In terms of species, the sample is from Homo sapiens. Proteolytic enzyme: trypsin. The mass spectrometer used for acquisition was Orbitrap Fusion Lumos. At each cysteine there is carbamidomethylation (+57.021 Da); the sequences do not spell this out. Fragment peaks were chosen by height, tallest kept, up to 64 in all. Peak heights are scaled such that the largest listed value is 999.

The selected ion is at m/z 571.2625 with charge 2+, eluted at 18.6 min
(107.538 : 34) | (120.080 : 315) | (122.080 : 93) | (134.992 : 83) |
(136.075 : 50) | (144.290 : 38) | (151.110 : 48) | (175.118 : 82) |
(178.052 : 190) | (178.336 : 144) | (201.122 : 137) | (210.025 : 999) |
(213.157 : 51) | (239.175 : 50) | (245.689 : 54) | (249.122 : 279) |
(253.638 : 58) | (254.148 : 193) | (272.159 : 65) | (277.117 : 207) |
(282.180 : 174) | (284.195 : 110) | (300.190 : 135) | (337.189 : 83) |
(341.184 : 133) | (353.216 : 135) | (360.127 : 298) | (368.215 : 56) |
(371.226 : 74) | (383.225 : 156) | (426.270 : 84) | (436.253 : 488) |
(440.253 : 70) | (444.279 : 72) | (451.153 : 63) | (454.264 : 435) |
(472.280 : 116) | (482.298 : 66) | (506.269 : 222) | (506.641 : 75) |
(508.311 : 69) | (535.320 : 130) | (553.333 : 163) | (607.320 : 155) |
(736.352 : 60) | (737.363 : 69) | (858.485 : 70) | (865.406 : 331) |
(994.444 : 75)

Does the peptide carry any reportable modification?
No.

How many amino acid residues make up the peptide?
It has 9 residues.

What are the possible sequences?
* FEEETPFSR	firm, 99%

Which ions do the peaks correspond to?
| m/z | ion |
|---|---|
| 865.41 | y7 |
| 120.08 | imm. F |
| 249.12 | a2 |
| 506.27 | y4 |
| 277.12 | b2 |
| 607.32 | y5 |
| 175.12 | y1 |
| 994.44 | y8 |
| 736.35 | y6 |
| 253.64 | y4^2 |

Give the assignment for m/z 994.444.
The ion observed at m/z 994.444 is y8. It represents the last 8 residues (EEETPFSR), charge 1+.